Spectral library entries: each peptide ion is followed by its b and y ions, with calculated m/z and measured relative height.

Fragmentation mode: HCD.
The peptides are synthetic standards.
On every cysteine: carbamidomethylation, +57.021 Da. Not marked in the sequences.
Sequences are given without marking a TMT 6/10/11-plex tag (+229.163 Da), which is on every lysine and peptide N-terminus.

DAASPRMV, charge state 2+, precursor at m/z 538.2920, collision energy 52
* 118.086 -> 5 (y1)
* 249.127 -> 9 (y2)
* 345.197 -> 73 (b1)
* 405.228 -> 3 (y3)
* 414.232 -> 4 (b6(2+))
* 416.234 -> 85 (b2)
* 487.271 -> 100 (b3)
* 502.281 -> 18 (y4)
* 574.303 -> 58 (b4)
* 589.313 -> 3 (y5)
* 660.350 -> 4 (y6)
* 671.356 -> 3 (b5)
* 731.387 -> 19 (y7)

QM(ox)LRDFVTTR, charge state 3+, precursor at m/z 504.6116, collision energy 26
* 175.119 -> 8 (y1)
* 445.242 -> 4 (b5(2+))
* 504.285 -> 100 (y8(2+))
* 618.834 -> 4 (b8(2+))
* 623.351 -> 8 (y5)
* 669.358 -> 8 (b9(2+))
* 738.378 -> 4 (y6)

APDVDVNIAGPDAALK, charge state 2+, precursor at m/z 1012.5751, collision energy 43
* 301.207 -> 100 (b1)
* 376.276 -> 66 (y1)
* 398.260 -> 3 (b2)
* 489.360 -> 27 (y2)
* 513.287 -> 63 (b3)
* 560.397 -> 14 (y3)
* 612.355 -> 7 (b4)
* 631.434 -> 24 (y4)
* 727.382 -> 46 (b5)
* 746.461 -> 2 (y5)
* 826.451 -> 8 (b6)
* 843.514 -> 6 (y6)
* 900.535 -> 11 (y7)
* 940.494 -> 20 (b7)
* 971.572 -> 7 (y8)
* 1053.578 -> 4 (b8)
* 1084.656 -> 1 (y9)
* 1124.615 -> 2 (b9)
* 1181.636 -> 1 (b10)

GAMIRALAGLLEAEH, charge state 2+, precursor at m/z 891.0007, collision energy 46
* 156.077 -> 100 (y1)
* 285.119 -> 6 (y2)
* 287.192 -> 5 (b1)
* 356.156 -> 4 (y3)
* 358.229 -> 14 (b2)
* 489.269 -> 27 (b3)
* 535.821 -> 12 (b9(2+))
* 592.363 -> 9 (b10(2+))
* 602.353 -> 13 (b4)
* 648.905 -> 6 (b11(2+))
* 713.426 -> 12 (b12(2+))
* 758.454 -> 3 (b5)
* 813.466 -> 5 (b14(2+))
* 1070.634 -> 4 (b9)
* 1183.718 -> 5 (b10)
* 1425.845 -> 3 (b12)

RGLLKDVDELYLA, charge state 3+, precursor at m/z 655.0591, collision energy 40
* 203.139 -> 15 (y2)
* 386.271 -> 3 (b1)
* 513.863 -> 4 (b5(2+))
* 556.377 -> 2 (b3)
* 571.377 -> 38 (b6(2+))
* 620.911 -> 3 (b7(2+))
* 678.424 -> 100 (b8(2+))
* 742.945 -> 94 (b9(2+))
* 799.488 -> 27 (b10(2+))
* 881.019 -> 7 (b11(2+))
* 1355.841 -> 1 (b8)

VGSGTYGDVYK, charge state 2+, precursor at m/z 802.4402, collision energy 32
* 329.239 -> 62 (b1)
* 376.276 -> 50 (y1)
* 386.260 -> 16 (b2)
* 473.292 -> 16 (b3)
* 530.314 -> 12 (b4)
* 539.339 -> 38 (y2)
* 631.361 -> 24 (b5)
* 638.407 -> 83 (y3)
* 753.434 -> 10 (y4)
* 794.425 -> 28 (b6)
* 810.456 -> 31 (y5)
* 851.446 -> 6 (b7)
* 966.473 -> 100 (b8)
* 973.519 -> 17 (y6)
* 1065.541 -> 25 (b9)
* 1074.567 -> 6 (y7)
* 1131.588 -> 14 (y8)
* 1218.620 -> 13 (y9)
* 1228.605 -> 18 (b10)
* 1275.642 -> 56 (y10)